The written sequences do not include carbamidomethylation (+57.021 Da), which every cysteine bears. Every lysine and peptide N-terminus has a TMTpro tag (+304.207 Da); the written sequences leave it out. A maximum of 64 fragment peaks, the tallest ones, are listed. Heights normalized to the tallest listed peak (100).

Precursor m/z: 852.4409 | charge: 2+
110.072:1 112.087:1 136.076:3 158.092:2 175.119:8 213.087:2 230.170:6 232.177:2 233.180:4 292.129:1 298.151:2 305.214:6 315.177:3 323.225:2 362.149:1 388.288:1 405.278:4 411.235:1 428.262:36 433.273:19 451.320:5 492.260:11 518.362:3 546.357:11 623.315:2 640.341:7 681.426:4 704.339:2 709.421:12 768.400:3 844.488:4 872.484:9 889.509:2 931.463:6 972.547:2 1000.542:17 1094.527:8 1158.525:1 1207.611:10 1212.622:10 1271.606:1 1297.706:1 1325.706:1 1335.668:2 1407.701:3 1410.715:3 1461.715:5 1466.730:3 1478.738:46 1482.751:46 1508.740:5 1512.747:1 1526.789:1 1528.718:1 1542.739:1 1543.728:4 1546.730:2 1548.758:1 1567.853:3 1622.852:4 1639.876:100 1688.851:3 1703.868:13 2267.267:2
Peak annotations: y1 175.119, y4 492.260, y6 704.339, y9 1158.525, y10 1271.606, b1 433.273, b2 546.357, b3 709.421, b4 872.484, b5 1000.542, b7 1212.622, b8 1325.706, y1-NH3 158.092, y3-CH4SO 315.177, y3-NH3 362.149, y4-CH4SO 428.262, y6-CH4SO 640.341, y7-CH4SO 768.400, y8-CH4SO 931.463, y9-CH4SO 1094.527, y10-CH4SO 1207.611, b10-NH3 1512.747, a1 405.278, a2 518.362, a3 681.426, a4 844.488, a5 972.547, a8 1297.706, precursor 1703.868, Imm-R-NH3 112.087, Imm-Y 136.076, tag ion 305.214
Assignment: QLYYQPDIGM(ox)R [0.99]
PTMs: oxidation on M10 | Calculated mass: 1702.8673 Da | Taxon: Python bivittatus | Order not fixed by the main ion series: P6-D7, G9-M10

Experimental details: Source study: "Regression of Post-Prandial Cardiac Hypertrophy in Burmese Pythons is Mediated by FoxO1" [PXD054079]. Species: Python bivittatus. Experimental condition: material: heart ventricle tissue; mixed: pooled feeding timepoints (TMT multiplex). Protease: trypsin. Measured on Q Exactive HF-X. Processing: isotope clusters collapsed and converted to charge 1; other peaks left as measured.